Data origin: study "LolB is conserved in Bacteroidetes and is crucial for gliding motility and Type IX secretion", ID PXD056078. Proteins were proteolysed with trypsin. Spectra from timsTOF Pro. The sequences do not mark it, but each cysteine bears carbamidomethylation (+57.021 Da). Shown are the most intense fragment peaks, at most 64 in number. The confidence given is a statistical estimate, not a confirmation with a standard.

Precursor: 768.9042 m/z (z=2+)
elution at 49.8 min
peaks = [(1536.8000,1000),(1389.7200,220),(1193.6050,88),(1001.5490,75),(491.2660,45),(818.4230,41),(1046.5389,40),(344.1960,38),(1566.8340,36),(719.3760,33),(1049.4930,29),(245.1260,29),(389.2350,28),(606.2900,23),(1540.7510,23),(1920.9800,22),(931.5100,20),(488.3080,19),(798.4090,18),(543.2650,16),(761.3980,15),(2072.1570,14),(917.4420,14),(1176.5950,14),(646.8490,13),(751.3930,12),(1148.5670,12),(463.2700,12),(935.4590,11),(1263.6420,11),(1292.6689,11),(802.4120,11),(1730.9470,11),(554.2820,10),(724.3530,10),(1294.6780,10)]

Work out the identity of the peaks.
389.2350	y3 +LEK
488.3080	y4 +V
818.4230	y7 +SNE
931.5100	y8 +L
1046.5389	y9 +D
1193.6050	y10 +F
1292.6689	y11 +V
646.8490	y11 2+
1389.7200	y12 +P
245.1260	b2 +FP
344.1960	b3 +V
491.2660	b4 +F
606.2900	b5 +D
719.3760	b6 +L
1049.4930	b9 +SNE
1148.5670	b10 +V
1176.5950	y10-NH3
463.2700	a4
1536.8000	precursor

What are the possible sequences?
  FPVFDLSNEVLEK, probability 0.99

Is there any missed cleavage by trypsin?
No site was missed.

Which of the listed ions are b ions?
b2, b3, b4, b5, b6, b9 and b10.

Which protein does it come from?
Coenzyme F390 synthetase-like protein (Fjoh_1040, A5FL48), residues 169 to 181.

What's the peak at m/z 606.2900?
Peak at m/z 606.2900, assigned b5: the first 5 residues (FPVFD), charge 1+.